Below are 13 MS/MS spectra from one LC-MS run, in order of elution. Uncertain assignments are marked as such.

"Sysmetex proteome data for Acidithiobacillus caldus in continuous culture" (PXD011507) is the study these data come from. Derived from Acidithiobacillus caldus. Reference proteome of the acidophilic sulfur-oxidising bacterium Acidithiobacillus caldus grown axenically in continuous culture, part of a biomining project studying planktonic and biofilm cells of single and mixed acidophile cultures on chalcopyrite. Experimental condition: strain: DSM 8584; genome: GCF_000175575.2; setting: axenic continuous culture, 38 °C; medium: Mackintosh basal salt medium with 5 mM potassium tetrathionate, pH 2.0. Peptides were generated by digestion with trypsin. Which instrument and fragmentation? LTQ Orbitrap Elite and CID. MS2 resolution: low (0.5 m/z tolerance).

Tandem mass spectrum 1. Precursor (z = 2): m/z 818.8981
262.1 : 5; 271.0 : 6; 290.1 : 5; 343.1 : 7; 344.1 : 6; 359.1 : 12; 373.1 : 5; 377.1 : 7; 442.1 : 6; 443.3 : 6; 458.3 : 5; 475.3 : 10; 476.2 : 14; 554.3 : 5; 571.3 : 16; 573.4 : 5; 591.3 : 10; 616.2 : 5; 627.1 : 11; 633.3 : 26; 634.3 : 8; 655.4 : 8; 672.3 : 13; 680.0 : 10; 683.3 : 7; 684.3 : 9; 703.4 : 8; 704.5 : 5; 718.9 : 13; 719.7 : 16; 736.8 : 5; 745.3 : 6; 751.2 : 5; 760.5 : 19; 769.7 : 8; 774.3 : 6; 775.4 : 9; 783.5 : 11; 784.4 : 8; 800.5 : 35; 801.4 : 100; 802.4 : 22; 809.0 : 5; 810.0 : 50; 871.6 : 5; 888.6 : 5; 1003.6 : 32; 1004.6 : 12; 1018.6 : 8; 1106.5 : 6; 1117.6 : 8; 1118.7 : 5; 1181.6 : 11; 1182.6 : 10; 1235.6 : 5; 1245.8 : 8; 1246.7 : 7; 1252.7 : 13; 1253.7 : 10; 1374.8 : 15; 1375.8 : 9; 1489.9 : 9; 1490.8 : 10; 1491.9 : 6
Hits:
#1 AQALAYNRDNQEDK isolated at M+1, probability 99%
Share of listed intensity explained: 36% | Measured neutral mass: 1635.782 Da (M+1 peak)
Labelled peaks:
| m/z | ion |
|---|---|
| 1003.6 | b9 |
| 633.3 | y5 |
| 1374.8 | b12 |
| 718.9 | y12++ |
| 1252.7 | y10 |
| 1004.6 | b9 iso1 |
| 1181.6 | y9 |
| 627.1 | y10++ |
| 1253.7 | y10 iso1 |
| 1182.6 | y9 iso1 |
| 591.3 | y9++ |
| 1490.8 | b13 iso1 |
| 1489.9 | b13 |
| 1375.8 | b12 iso1 |
| 1245.8 | b11 |
| 1117.6 | b10 |
| 1018.6 | y8 |
| 634.3 | y5 iso1 |
| 683.3 | y11++ |
| 1246.7 | b11 iso1 |
| 1118.7 | b10 iso1 |
| 1235.6 | y10-NH3 |
| 616.2 | y5-NH3 |
| 262.1 | y2 |
| 871.6 | b8-NH3 |
| 888.6 | b8 |

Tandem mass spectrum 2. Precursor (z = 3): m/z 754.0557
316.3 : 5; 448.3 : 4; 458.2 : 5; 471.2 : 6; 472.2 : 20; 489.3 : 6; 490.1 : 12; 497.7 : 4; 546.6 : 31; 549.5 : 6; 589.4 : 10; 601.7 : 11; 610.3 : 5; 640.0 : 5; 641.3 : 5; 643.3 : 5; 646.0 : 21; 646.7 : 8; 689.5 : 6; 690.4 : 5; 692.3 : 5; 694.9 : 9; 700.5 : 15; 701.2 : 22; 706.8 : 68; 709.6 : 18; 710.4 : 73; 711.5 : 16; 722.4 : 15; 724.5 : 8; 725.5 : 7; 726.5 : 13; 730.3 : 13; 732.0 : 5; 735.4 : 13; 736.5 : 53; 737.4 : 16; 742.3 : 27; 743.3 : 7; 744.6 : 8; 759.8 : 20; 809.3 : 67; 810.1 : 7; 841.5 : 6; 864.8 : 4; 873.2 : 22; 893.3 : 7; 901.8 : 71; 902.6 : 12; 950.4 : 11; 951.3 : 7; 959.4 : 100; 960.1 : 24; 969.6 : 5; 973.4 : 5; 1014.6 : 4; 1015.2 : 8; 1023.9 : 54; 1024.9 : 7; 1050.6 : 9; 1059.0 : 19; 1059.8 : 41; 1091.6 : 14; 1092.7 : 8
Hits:
#1 AAAEDGQVVQAQPSETKPHPAK isolated at M+1, probability 85%
#2 AAAEDGQVVQ(deam)AQPSETKPHPAK, probability 10%
The 1 Da shift has two readings: isotope or deamidation.
Share of listed intensity explained: 50% | Protein match: Sec-independent protein translocase protein TatB (tatB, A0A1E7YMH5) | Protein's organism: Acidithiobacillus caldus | Measured neutral mass: 2259.145 Da (M+1 peak)
Labelled peaks (first sequence):
| m/z | ion |
|---|---|
| 959.4 | y18++ |
| 901.8 | y17++ |
| 706.8 | y20+++ |
| 809.3 | y15++ |
| 1023.9 | y19++ |
| 546.6 | y10++ |
| 742.3 | b8 |
| 873.2 | y16++ |
| 646.0 | y12++ |
| 759.8 | y14++ |
| 1059.0 | y20++ |
| 1091.6 | y10 |
| 730.3 | y21+++ |
| 1092.7 | y10 iso1 |
| 743.3 | b8 iso1 |
| 841.5 | b9 |
| 969.6 | b10 |
| 610.3 | y11++ |
| 643.3 | b7 |
| 458.2 | b5 |

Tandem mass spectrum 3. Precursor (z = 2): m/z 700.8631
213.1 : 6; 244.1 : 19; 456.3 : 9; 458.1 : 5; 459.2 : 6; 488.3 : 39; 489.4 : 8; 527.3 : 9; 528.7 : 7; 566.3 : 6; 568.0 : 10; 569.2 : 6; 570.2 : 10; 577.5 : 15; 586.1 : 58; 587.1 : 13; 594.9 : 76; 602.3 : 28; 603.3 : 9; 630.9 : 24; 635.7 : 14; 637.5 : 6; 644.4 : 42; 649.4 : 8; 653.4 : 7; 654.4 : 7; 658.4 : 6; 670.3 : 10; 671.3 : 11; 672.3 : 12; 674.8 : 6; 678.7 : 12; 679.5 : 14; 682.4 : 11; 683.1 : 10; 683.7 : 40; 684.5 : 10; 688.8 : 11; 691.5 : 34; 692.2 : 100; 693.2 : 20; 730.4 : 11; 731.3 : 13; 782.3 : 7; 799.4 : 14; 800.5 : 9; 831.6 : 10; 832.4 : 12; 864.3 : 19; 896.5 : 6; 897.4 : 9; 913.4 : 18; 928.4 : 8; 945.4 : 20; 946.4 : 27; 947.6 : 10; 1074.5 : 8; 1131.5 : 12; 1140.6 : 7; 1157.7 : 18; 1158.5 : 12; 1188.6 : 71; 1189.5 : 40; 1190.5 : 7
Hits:
#1 IVGGQ(deam)NTQNPFPK, probability 85%
#2 IVGGQN(deam)TQNPFPK, probability 5%
Same sequence; the site is what is uncertain.
Mass error: +1.5 ppm | Share of listed intensity explained: 54% | Protein match: Probable periplasmic serine endoprotease DegP-like (BAE27_11610, A0A1E7YVL6) | Protein's organism: Acidithiobacillus caldus | Measured neutral mass: 1399.712 Da
Labelled peaks (first sequence):
| m/z | ion |
|---|---|
| 692.2 | p-H2O++ |
| 594.9 | y11++ |
| 1188.6 | y11 |
| 644.4 | y12++ |
| 1189.5 | y11 iso1 |
| 488.3 | y4 |
| 602.3 | y5 |
| 945.4 | y8 |
| 244.1 | y2 |
| 913.4 | b9 |
| 799.4 | b8 |
| 1131.5 | y10 |
| 671.3 | b7 |
| 730.4 | y6 |
| 570.2 | b6 |
| 456.3 | b5 |
| 603.3 | y5 iso1 |
| 489.4 | y4 iso1 |
| 928.4 | y8-NH3 |
| 1074.5 | y9 |
| 782.3 | b8-NH3 |
| 654.4 | b7-NH3 |
| 528.7 | y9-H2O++ |
| 1140.6 | b11-NH3 |
| 653.4 | b7-H2O |
| 566.3 | y10++ |
| 213.1 | b2 |
| 896.5 | b9-NH3 |

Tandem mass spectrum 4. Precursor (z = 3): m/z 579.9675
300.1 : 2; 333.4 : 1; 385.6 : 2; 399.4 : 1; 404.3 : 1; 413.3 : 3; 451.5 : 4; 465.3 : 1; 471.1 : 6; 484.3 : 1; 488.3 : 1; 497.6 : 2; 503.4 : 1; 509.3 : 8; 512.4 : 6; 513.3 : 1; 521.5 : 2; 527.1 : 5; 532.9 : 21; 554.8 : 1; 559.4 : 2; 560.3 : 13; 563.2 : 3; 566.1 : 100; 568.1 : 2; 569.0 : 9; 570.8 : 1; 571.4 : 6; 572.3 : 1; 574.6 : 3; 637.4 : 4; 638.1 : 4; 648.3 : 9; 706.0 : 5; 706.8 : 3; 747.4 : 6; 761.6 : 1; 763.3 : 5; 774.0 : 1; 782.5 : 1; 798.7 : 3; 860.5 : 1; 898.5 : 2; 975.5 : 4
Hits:
#1 (carb)-VANHDQEMGVAIVRR, probability 40%
#2 other, probability 60%
Measured neutral mass: 1736.881 Da
Labelled peaks:
| m/z | ion |
|---|---|
| 532.9 | y14+++ |
| 471.1 | y12+++ |
| 706.0 | y12++ |
| 451.5 | y8++ |
| 637.4 | y11++ |
| 413.3 | y3-NH3 |
| 798.7 | y14++ |

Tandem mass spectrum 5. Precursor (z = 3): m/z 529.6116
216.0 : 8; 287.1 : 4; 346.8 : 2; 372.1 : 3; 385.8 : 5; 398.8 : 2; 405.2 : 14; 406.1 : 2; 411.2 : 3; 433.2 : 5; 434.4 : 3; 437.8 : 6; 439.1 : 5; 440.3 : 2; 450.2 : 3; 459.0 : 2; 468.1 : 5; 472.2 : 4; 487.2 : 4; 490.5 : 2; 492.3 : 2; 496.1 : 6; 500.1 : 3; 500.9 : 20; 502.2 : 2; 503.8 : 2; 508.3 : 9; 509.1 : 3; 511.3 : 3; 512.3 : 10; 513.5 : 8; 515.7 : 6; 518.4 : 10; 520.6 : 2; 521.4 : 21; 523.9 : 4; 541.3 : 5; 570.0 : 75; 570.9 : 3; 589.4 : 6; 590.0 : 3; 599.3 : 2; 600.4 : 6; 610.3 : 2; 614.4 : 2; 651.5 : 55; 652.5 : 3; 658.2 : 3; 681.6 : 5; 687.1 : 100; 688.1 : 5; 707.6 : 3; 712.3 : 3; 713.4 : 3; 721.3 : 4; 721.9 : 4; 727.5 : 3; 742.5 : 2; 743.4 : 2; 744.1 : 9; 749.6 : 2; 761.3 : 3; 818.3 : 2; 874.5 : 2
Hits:
#1 ERGEQLMQ(deam)ELKPK, probability 85%
#2 other, probability 15%
Mass error: -0.3 ppm | Share of listed intensity explained: 14% | Protein match: Uncharacterized protein (BAE27_15790, A0A1E7YXA0) | Protein's organism: Acidithiobacillus caldus | Measured neutral mass: 1585.813 Da
Labelled peaks:
| m/z | ion |
|---|---|
| 651.5 | y11++ |
| 600.4 | b5 |
| 472.2 | b4 |
| 713.4 | b6 |
| 874.5 | y7 |

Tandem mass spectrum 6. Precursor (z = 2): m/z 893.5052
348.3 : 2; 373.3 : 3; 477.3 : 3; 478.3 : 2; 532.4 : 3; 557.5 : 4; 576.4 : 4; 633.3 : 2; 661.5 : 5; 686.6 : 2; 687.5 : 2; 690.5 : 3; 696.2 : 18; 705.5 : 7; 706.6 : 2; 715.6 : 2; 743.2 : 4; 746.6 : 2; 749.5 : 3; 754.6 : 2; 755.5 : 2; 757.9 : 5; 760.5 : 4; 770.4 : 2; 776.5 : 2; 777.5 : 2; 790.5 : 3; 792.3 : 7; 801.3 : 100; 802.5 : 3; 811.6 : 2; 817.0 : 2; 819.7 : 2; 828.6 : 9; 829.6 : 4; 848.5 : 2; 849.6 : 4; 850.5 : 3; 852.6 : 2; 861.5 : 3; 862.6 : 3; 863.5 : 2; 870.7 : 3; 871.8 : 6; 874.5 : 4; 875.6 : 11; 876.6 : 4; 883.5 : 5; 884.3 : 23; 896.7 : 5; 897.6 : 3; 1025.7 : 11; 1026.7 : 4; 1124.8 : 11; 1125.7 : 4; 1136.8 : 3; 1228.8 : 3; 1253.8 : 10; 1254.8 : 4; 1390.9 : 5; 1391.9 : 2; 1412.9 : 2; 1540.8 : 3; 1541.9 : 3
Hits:
#1 AIPLHEVEPIEAITPR isolated at M+1, probability 99%
Share of listed intensity explained: 61% | Measured neutral mass: 1784.996 Da (M+1 peak)
Labelled peaks:
| m/z | ion |
|---|---|
| 801.3 | y14++ |
| 884.3 | p-H2O++ |
| 696.2 | y12++ |
| 1025.7 | y9 |
| 1124.8 | y10 |
| 1253.8 | y11 |
| 896.7 | y8 |
| 661.5 | b6 |
| 1390.9 | y12 |
| 760.5 | b7 |
| 1026.7 | y9 iso1 |
| 1254.8 | y11 iso1 |
| 1125.7 | y10 iso1 |
| 557.5 | y5 |
| 897.6 | y8 iso1 |
| 1228.8 | b11 |
| 373.3 | y3 |
| 532.4 | b5 |
| 1412.9 | b13 |
| 686.6 | y6 |
| 1391.9 | y12 iso1 |

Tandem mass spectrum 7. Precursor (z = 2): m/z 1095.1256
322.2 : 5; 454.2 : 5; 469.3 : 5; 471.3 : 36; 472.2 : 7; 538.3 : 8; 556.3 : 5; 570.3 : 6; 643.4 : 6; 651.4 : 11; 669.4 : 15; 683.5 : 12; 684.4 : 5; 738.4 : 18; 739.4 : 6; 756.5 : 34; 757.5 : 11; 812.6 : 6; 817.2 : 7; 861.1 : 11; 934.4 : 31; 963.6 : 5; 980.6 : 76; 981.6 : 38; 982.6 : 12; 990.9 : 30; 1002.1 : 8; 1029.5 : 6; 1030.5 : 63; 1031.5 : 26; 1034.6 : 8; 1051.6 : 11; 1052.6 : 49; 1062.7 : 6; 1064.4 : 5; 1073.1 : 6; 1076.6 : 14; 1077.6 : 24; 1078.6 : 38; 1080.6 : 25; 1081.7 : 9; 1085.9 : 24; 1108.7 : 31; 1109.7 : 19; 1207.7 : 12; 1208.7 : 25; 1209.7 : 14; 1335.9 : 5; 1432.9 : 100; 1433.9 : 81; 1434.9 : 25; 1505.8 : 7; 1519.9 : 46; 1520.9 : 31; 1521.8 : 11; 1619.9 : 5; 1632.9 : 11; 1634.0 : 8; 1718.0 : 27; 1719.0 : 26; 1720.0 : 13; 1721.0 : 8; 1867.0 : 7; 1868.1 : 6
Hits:
#1 AHIFSLSPQVKPAELVPAQR isolated at M+1, probability 99%
Share of listed intensity explained: 69% | Measured neutral mass: 2188.237 Da (M+1 peak)
Labelled peaks:
| m/z | ion |
|---|---|
| 1432.9 | y13 |
| 1433.9 | y13 iso1 |
| 980.6 | y9 |
| 1519.9 | y14 |
| 471.3 | y4 |
| 756.5 | b7 |
| 934.4 | y17++ |
| 1108.7 | y10 |
| 1520.9 | y14 iso1 |
| 990.9 | y18++ |
| 1718.0 | b16 |
| 1719.0 | b16 iso1 |
| 1208.7 | b11 |
| 1080.6 | b10 |
| 1085.9 | p-H2O++ |
| 1109.7 | y10 iso1 |
| 738.4 | b7-H2O |
| 669.4 | b6 |
| 1209.7 | b11 iso1 |
| 1720.0 | y16 |
| 683.5 | y6 |
| 1207.7 | y11 |
| 1632.9 | y15 |
| 757.5 | b7 iso1 |
| 651.4 | b6-H2O |
| 1081.7 | b10 iso1 |
| 538.3 | b5-H2O |
| 1721.0 | y16 iso1 |
| 1634.0 | y15 iso1 |
| 817.2 | y15++ |
| 1867.0 | y17 |
| 472.2 | y4 iso1 |
| 1505.8 | b14 |
| 812.6 | y7 |
| 570.3 | y5 |
| 1062.7 | b10-H2O |
| 556.3 | b5 |
| 322.2 | b3 |
| 469.3 | b4 |
| 454.2 | y4-NH3 |
| 1335.9 | y12 |
| 684.4 | y6 iso1 |

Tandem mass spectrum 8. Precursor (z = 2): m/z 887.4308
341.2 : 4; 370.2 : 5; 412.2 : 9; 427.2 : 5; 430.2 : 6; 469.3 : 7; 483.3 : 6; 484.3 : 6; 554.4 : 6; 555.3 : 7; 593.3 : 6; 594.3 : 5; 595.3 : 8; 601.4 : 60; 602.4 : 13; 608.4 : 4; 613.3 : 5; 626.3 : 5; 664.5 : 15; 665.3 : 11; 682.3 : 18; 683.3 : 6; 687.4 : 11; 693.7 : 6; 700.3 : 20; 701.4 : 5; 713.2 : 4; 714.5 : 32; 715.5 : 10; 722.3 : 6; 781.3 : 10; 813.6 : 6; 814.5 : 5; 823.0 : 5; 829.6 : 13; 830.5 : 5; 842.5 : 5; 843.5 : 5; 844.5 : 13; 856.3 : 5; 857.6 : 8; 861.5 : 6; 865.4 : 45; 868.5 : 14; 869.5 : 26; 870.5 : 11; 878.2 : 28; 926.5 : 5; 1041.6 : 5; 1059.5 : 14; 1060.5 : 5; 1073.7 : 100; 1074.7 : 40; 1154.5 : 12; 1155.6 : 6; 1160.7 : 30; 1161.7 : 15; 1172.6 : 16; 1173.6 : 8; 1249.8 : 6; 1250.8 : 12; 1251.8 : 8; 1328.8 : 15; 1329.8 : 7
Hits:
#1 AGSDGGPASPFDLPSLER isolated at M+1, probability 99%
Share of listed intensity explained: 62% | Measured neutral mass: 1772.847 Da (M+1 peak)
Labelled peaks:
| m/z | ion |
|---|---|
| 1073.7 | y9 |
| 601.4 | y5 |
| 1074.7 | y9 iso1 |
| 714.5 | y6 |
| 1160.7 | y10 |
| 878.2 | p-H2O++ |
| 700.3 | b9 |
| 682.3 | b9-H2O |
| 1172.6 | b13 |
| 1161.7 | y10 iso1 |
| 1328.8 | y12 |
| 1059.5 | b12 |
| 602.4 | y5 iso1 |
| 829.6 | y7 |
| 1154.5 | b13-H2O |
| 715.5 | y6 iso1 |
| 1173.6 | b13 iso1 |
| 595.3 | b8-H2O |
| 1329.8 | y12 iso1 |
| 683.3 | b9-H2O iso1 |
| 1041.6 | b12-H2O |
| 1060.5 | b12 iso1 |
| 613.3 | b8 |
| 830.5 | y7 iso1 |
| 370.2 | b5-H2O |
| 926.5 | b11-H2O |
| 823.0 | y16++ |
| 701.4 | b9 iso1 |
| 427.2 | b6-H2O |

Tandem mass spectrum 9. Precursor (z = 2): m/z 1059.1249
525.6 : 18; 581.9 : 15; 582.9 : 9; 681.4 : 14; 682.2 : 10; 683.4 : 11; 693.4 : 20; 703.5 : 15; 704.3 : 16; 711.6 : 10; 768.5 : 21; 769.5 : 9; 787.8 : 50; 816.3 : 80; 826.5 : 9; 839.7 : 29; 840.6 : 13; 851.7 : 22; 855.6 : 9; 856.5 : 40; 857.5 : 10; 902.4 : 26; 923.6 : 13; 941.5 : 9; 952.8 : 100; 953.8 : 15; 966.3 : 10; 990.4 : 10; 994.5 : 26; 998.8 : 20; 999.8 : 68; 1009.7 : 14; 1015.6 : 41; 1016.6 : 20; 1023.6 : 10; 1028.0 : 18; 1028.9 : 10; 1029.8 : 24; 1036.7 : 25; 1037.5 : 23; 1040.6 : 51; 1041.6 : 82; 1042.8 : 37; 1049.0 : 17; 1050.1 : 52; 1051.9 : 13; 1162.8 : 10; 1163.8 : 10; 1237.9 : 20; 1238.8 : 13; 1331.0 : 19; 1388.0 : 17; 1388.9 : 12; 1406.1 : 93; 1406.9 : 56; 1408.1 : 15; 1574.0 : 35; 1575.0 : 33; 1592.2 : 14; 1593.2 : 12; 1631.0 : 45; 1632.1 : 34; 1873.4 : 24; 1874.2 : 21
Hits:
#1 VLTTAGPAPAWVLASRPALPK isolated at M+1, probability 99%
Share of listed intensity explained: 56% | Protein match: Phosphonate ABC transporter substrate-binding protein (BAE27_09525, A0A1E7YLP0) | Protein's organism: Acidithiobacillus caldus | Measured neutral mass: 2116.235 Da (M+1 peak)
Labelled peaks:
| m/z | ion |
|---|---|
| 952.8 | y9 |
| 1406.1 | y13 |
| 816.3 | y16++ |
| 1406.9 | y13 iso1 |
| 1050.1 | p-H2O++ |
| 787.8 | y15++ |
| 1631.0 | y16 |
| 1574.0 | y15 |
| 1632.1 | y16 iso1 |
| 1575.0 | y15 iso1 |
| 839.7 | y8 |
| 902.4 | y18++ |
| 1873.4 | b19 |
| 851.7 | y17++ or a10 |
| 768.5 | y7 |
| 1874.2 | b19 iso1 |
| 1237.9 | y11 |
| 1331.0 | b14-H2O |
| 525.6 | y5 |
| 1388.0 | y13-H2O |
| 953.8 | y9 iso1 |
| 681.4 | y6 |
| 1592.2 | b16 |
| 840.6 | y8 iso1 |
| 1238.8 | y11 iso1 |
| 1051.9 | y10 |
| 1388.9 | y13-H2O iso1 |
| 1593.2 | b16 iso1 |
| 711.6 | b8 |
| 769.5 | y7 iso1 |

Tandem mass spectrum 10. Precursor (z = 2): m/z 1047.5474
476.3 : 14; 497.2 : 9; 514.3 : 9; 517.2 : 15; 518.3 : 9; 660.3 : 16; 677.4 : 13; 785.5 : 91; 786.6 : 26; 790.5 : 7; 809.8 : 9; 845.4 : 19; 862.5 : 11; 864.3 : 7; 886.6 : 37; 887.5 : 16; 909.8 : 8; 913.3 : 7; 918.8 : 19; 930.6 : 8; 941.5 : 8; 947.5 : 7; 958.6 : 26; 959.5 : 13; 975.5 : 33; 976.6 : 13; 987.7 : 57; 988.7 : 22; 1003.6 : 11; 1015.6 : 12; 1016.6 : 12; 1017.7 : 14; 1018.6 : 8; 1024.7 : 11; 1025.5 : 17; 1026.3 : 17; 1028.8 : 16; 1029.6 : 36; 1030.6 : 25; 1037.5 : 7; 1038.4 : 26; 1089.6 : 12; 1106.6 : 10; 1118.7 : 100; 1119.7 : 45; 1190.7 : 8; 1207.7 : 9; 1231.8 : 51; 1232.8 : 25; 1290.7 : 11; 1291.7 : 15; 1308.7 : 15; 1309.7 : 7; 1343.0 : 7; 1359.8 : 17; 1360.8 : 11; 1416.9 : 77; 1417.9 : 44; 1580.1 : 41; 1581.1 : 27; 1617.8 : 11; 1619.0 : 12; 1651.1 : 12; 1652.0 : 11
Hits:
#1 WAANAYGQIMTTPLVETVK isolated at M+1, probability 99%
Share of listed intensity explained: 79% | Protein match: Pyrrolo-quinoline quinone repeat domain-containing protein (BAE27_10565, A0A1E7YL61) | Protein's organism: Acidithiobacillus caldus | Measured neutral mass: 2093.080 Da (M+1 peak)
Labelled peaks:
| m/z | ion |
|---|---|
| 1118.7 | y10 |
| 785.5 | y7 |
| 1416.9 | y13 |
| 987.7 | y9 |
| 1231.8 | y11 |
| 1119.7 | y10 iso1 |
| 1417.9 | y13 iso1 |
| 1580.1 | y14 |
| 886.6 | y8 |
| 975.5 | b9 |
| 1581.1 | y14 iso1 |
| 1038.4 | p-H2O++ |
| 786.6 | y7 iso1 |
| 958.6 | b9-NH3 |
| 1232.8 | y11 iso1 |
| 988.7 | y9 iso1 |
| 845.4 | b8-NH3 |
| 918.8 | y17++ |
| 1359.8 | y12 |
| 887.5 | y8 iso1 |
| 660.3 | b6-NH3 |
| 1308.7 | b12 |
| 1291.7 | b12-NH3 |
| 476.3 | y4 |
| 976.6 | b9 iso1 |
| 959.5 | b9-NH3 iso1 |
| 677.4 | b6 |
| 1619.0 | b15 iso1 |
| 1089.6 | b10-NH3 |
| 862.5 | b8 |
| 1290.7 | b12-H2O |
| 1360.8 | y12 iso1 |
| 1617.8 | b15 |
| 1106.6 | b10 |
| 514.3 | b5 |
| 1207.7 | b11 |
| 497.2 | b5-NH3 |
| 909.8 | y17-H2O++ |
| 947.5 | a9 |
| 790.5 | y14++ |
| 1309.7 | b12 iso1 |
| 1343.0 | y12-NH3 |

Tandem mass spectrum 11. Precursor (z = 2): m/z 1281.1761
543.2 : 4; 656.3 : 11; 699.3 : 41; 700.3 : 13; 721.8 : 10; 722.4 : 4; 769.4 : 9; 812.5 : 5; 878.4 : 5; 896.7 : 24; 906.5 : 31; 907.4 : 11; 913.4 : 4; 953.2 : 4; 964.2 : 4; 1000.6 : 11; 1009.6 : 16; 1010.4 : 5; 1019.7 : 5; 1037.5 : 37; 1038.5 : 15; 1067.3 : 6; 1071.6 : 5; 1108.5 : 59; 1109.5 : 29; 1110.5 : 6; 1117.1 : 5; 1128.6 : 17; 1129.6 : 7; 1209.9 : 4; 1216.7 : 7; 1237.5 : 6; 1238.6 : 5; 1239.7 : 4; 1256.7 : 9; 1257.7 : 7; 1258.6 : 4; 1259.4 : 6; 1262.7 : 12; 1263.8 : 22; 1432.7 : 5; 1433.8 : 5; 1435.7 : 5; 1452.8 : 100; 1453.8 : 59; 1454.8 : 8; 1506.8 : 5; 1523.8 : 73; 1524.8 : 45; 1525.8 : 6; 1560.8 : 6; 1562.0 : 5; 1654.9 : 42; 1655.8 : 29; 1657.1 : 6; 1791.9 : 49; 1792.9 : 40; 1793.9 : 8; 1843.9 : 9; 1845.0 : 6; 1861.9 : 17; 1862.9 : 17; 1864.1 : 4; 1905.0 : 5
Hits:
#1 AAWVDLIHMAPVQGASTIPEQVAR isolated at M+1, probability 99%
Share of listed intensity explained: 85% | Measured neutral mass: 2560.338 Da (M+1 peak)
Labelled peaks:
| m/z | ion |
|---|---|
| 1452.8 | y14 |
| 1523.8 | y15 |
| 1453.8 | y14 iso1 |
| 1108.5 | b10 |
| 1791.9 | y17 |
| 1524.8 | y15 iso1 |
| 1654.9 | y16 |
| 699.3 | y6 |
| 1792.9 | y17 iso1 |
| 1037.5 | b9 |
| 906.5 | b8 |
| 1655.8 | y16 iso1 |
| 1109.5 | b10 iso1 |
| 896.7 | y17++ |
| 1861.9 | b18 |
| 1128.6 | y11 |
| 1862.9 | b18 iso1 |
| 1009.6 | a9 or y19++ |
| 1038.5 | b9 iso1 |
| 700.3 | y6 iso1 |
| 1000.6 | y9 |
| 907.4 | b8 iso1 |
| 656.3 | b6 |
| 769.4 | b7 |
| 1256.7 | y12 |
| 1843.9 | b18-H2O |
| 1129.6 | y11 iso1 |
| 1257.7 | y12 iso1 |
| 1067.3 | y20++ |
| 1560.8 | b15 |
| 1435.7 | y14-NH3 |
| 1433.8 | b13 iso1 |
| 1071.6 | y10 |
| 1432.7 | b13 |
| 878.4 | a8 |
| 1905.0 | y18 |
| 812.5 | y7 |
| 1506.8 | y15-NH3 |
| 953.2 | y18++ |
| 543.2 | b5 |
| 913.4 | y8 |

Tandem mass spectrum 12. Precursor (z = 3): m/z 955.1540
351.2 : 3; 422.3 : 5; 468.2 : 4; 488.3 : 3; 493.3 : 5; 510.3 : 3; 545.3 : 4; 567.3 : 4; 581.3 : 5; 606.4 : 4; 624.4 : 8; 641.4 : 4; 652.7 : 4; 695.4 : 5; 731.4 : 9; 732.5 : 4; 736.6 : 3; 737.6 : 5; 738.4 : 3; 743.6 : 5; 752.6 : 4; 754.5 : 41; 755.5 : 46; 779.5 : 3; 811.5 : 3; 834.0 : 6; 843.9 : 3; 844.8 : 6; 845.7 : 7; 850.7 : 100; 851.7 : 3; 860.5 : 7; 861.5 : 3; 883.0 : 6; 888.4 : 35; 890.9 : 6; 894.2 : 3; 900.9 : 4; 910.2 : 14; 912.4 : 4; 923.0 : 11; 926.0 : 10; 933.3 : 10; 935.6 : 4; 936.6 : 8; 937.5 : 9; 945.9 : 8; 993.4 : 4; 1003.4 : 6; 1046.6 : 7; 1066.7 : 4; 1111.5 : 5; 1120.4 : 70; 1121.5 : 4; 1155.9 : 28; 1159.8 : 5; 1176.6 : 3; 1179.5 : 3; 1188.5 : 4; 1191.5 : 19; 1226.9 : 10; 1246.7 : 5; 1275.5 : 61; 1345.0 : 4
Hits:
#1 LSLPAAAPTQPEHFGVSLWEWGGQQR isolated at M+1, probability 95%
Share of listed intensity explained: 54% | Protein match: Glycolate oxidase subunit GlcE (BAE27_14080, A0A1E7YJB4) | Protein's organism: Acidithiobacillus caldus | Measured neutral mass: 2862.440 Da (M+1 peak)
Labelled peaks:
| m/z | ion |
|---|---|
| 850.7 | y23+++ |
| 1120.4 | y19++ |
| 1275.5 | y23++ |
| 888.4 | y24+++ |
| 1155.9 | y20++ |
| 1191.5 | y21++ |
| 1226.9 | y22++ |
| 731.4 | y6 |
| 624.4 | b7 |
| 1046.6 | y8 |
| 860.5 | y7 |
| 1246.7 | y10 |
| 545.3 | y5 |
| 1066.7 | b20++ |
| 732.5 | y6 iso1 |
| 861.5 | y7 iso1 |
| 1176.6 | b12 |
| 488.3 | y4 |

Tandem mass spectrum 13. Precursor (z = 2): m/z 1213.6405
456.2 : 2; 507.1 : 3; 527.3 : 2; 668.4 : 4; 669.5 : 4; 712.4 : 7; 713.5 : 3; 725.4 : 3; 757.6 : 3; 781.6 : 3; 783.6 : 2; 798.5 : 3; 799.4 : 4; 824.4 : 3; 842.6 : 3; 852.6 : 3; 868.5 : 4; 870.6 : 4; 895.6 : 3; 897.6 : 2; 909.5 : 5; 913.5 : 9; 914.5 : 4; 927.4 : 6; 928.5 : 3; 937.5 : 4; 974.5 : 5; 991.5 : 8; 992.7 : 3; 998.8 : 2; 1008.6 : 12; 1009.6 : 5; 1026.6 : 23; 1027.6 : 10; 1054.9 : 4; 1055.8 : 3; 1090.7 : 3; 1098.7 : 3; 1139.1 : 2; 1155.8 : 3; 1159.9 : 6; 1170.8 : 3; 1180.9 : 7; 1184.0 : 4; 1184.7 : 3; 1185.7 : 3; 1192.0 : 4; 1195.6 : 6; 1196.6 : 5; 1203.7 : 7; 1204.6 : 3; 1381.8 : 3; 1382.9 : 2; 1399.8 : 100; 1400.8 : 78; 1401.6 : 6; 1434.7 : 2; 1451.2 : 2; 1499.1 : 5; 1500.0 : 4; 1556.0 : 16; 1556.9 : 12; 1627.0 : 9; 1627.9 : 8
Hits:
#1 LASAVEDIAGVPVLVQQIDGMDGK isolated at M+1, probability 90%
Share of listed intensity explained: 70% | Measured neutral mass: 2425.266 Da (M+1 peak)
Labelled peaks:
| m/z | ion |
|---|---|
| 1399.8 | y13 |
| 1400.8 | y13 iso1 |
| 1026.6 | b11 |
| 1556.0 | y15 |
| 1008.6 | b11-H2O |
| 1556.9 | y15 iso1 |
| 1027.6 | b11 iso1 |
| 1627.0 | y16 |
| 991.5 | y9 |
| 1627.9 | y16 iso1 |
| 1203.7 | y11 |
| 927.4 | b10 |
| 909.5 | b10-H2O |
| 974.5 | y9-NH3 |
| 799.4 | b8 |
| 668.4 | b7-H2O |
| 1204.6 | y11 iso1 |
| 1381.8 | y13-H2O |
| 781.6 | b8-H2O |
| 928.5 | b10 iso1 |
| 1090.7 | y10 |
| 1185.7 | y11-H2O |
| 852.6 | b9-H2O |
| 842.6 | a9 |
| 1434.7 | b15 |
| 1382.9 | y13-H2O iso1 |